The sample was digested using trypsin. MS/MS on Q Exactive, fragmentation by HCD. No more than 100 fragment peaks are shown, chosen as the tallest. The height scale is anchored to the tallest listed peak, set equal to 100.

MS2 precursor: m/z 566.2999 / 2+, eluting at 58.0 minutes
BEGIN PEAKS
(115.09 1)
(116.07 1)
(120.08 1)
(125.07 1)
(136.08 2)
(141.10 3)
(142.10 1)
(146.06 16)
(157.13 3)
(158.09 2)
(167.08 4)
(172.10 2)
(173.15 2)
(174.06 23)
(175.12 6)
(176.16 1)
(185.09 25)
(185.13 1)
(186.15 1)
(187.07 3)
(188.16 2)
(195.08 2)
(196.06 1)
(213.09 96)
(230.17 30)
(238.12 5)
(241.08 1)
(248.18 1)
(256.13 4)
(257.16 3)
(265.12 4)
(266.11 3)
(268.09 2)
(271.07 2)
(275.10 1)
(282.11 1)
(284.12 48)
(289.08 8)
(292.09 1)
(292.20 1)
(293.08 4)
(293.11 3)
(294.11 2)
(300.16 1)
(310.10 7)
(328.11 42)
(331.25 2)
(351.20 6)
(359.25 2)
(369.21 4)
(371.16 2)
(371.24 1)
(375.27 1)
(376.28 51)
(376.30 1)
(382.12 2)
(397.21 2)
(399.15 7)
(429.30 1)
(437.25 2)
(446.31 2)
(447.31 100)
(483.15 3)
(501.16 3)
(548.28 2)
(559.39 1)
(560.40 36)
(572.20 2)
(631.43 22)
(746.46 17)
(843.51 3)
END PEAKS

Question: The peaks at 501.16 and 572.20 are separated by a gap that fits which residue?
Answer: The spacing comes out at 71.04. That corresponds to alanine (A), residue mass 71.04.

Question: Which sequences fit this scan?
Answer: [Acetyl]-MDPDALAK[TMT6plex] - 99%

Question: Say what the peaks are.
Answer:
- a(1), 146.06
- internal AL-CO, 157.13
- b(1), 174.06
- internal DP-CO, 185.09
- internal AL, 185.13
- internal DA, 187.07
- internal DP, 213.09
- tag ion, 230.17
- b(2)-H2O, 271.07
- internal PDA, 284.12
- b(2), 289.08
- internal DAL, 300.16
- internal DPD, 328.11
- y(1)-NH3, 359.25
- y(1), 376.28
- internal PDAL, 397.21
- internal DPDA, 399.15
- y(2)-H2O, 429.30
- y(2), 447.31
- b(4)-H2O, 483.15
- b(4), 501.16
- y(3), 560.40
- b(5), 572.20
- y(4), 631.43
- y(5), 746.46
- y(6), 843.51